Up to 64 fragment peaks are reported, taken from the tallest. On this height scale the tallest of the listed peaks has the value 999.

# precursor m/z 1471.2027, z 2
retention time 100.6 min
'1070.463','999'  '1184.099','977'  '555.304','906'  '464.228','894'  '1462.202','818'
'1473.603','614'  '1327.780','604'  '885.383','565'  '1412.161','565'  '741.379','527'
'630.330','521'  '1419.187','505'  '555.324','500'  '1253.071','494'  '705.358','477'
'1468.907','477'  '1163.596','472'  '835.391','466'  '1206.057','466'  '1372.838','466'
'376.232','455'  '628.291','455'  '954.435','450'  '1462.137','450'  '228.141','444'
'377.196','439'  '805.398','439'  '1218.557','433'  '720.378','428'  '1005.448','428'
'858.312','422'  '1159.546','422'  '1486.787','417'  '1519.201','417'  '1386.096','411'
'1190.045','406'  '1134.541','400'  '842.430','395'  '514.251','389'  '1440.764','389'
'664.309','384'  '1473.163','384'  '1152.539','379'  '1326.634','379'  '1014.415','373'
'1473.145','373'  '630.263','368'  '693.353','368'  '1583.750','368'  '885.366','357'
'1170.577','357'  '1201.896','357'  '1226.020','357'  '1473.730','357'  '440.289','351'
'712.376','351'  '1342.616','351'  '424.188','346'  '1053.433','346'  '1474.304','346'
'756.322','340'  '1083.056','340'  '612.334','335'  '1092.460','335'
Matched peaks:
377.20 y3 +AMR
464.23 y4 +S
756.32 y6 +EY
885.38 y7 +E
1070.46 y9 +GQ
1583.75 y14
440.29 b4
555.30 b5 +D
612.33 b6 +G
741.38 b7 +E
842.43 b8 +T
1053.43 y9-NH3
1462.20 prec-NH3++
First choice: QVVIDGETC[Propionamide]LLDILDTAGQEEYSAMR with an M+1 precursor
Probability: 55%

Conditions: This sample is of Homo sapiens origin. Sample details: material: cerebral cortex; clinical group: chronic traumatic encephalopathy; extract: sarkosyl-insoluble fraction. The protein sample was treated with trypsin for digestion. The instrument in this experiment was timsTOF Pro.